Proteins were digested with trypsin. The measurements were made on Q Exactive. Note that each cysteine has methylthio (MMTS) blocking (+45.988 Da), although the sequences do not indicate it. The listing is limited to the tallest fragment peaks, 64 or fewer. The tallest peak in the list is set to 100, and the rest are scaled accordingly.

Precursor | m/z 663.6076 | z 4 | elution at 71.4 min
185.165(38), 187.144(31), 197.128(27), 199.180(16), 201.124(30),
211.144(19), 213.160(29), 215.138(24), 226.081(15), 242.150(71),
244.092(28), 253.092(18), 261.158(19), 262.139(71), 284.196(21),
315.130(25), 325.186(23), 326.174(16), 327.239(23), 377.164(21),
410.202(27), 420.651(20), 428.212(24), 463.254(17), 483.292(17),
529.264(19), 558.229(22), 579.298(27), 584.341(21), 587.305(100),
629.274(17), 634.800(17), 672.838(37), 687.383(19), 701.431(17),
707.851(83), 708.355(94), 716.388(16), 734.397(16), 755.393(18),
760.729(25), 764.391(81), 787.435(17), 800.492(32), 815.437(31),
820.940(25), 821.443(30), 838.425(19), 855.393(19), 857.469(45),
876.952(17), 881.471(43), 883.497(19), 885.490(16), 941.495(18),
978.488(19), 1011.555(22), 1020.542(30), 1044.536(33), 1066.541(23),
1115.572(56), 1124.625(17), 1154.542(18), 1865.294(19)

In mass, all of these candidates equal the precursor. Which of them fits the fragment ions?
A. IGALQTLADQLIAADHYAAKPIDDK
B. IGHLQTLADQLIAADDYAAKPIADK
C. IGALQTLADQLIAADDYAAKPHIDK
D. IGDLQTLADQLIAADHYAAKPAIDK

Option A.

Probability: 99%
Fragment annotation: {"b3+": 242.150, "y2+": 262.139, "internal ADQ": 315.130, "y3+": 377.164, "internal LADQ": 428.212, "b5+": 483.292, "y10++": 579.298, "b6+": 584.341, "y5+": 587.305, "y13++": 707.851, "y13++ M+1": 708.355, "y14-H2O++": 755.393, "y14++": 764.391, "y15++": 820.940, "y15++ M+1": 821.443, "y8+": 857.469, "b9+": 883.497, "b10+": 1011.555, "y9+": 1020.542, "b11+": 1124.625}